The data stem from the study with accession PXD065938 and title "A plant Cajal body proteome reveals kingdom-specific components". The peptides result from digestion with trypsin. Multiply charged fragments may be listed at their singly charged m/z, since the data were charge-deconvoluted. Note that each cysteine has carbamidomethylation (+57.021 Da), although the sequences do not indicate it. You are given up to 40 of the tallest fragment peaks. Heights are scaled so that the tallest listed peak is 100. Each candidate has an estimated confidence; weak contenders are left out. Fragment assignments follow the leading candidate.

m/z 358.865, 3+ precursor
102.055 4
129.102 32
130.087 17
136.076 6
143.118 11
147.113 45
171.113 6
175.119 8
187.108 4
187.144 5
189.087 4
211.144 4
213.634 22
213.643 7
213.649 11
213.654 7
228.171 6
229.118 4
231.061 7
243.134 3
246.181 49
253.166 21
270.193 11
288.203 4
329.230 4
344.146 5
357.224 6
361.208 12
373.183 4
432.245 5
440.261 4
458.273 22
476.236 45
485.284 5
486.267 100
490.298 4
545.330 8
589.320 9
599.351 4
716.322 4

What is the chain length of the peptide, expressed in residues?
9 residues long.

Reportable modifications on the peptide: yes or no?
Reportable modification: yes; deamidation on N7.

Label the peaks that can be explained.
  147.113 y1 +K
  246.181 y2 +V
  361.208 y3 +N[Deamidated]
  476.236 y4 +D
  589.320 y5 +I
  270.193 b2 +LR
  357.224 b3 +S
  486.267 b4 +E
  599.351 b5 +I
  129.102 y1-18
  130.087 y1-17
  228.171 y2-18
  253.166 b2-17
  329.230 a3
  458.273 a4
  229.118 ID internal
  231.061 DN[Deamidated] internal
  243.134 EI internal
  344.146 IDN[Deamidated] internal
  373.183 RSE internal
  102.055 immonium E

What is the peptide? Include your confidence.
LRSEIDN[Deamidated]VK
Probability correct: 0.99
Competing matches: nothing close

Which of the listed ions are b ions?
b2, b3, b4 and b5.